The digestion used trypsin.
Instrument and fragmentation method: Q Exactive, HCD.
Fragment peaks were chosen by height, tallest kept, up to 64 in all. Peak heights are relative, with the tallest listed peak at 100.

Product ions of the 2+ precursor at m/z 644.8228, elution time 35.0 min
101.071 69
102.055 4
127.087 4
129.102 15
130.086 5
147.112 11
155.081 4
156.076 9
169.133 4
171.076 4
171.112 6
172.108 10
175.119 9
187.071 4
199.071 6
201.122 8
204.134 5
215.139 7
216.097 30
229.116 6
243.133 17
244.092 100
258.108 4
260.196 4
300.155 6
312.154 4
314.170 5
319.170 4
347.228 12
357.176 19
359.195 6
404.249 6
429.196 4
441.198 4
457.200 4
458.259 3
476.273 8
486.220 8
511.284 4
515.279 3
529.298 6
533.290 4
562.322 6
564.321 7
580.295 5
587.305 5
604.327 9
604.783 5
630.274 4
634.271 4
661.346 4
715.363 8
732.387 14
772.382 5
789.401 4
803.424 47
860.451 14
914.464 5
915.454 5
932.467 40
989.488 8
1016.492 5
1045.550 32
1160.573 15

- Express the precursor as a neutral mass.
  Taking the proton mass 1.00728 off the m/z and then multiplying by 2 gives 1287.631 Da.

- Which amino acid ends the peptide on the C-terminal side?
  Lysine [K].

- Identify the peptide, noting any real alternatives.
  [Carbamidomethyl]-ADLEAQQESLK
Confidence in the match: very likely

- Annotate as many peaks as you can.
  244.092 b2
101.071 a1
803.424 y7
932.467 y8
1045.550 y9
216.097 a2
357.176 b3
243.133 int LE
1160.573 y10
129.102 y1-H2O
732.387 y6
347.228 y3
147.112 y1
604.327 y5
476.273 y4
715.363 y6-NH3
201.122 int SL
486.220 b4
215.139 int LE-CO
229.116 int DL
914.464 y8-H2O
314.170 int LEA
130.086 y1-NH3
587.305 y5-NH3
429.196 int DLEA
102.055 E immonium
260.196 y2
258.108 int QE
457.200 int EAQQ
458.259 y4-H2O

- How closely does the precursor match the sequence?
  Error +0.3 ppm vs. calculated m/z 644.8226.

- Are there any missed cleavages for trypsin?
  There are none.

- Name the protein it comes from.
  Keratin, type I cuticular Ha7 (KRT37, O76014), residues 222 to 232; the same sequence is also encoded elsewhere (other genes: 1).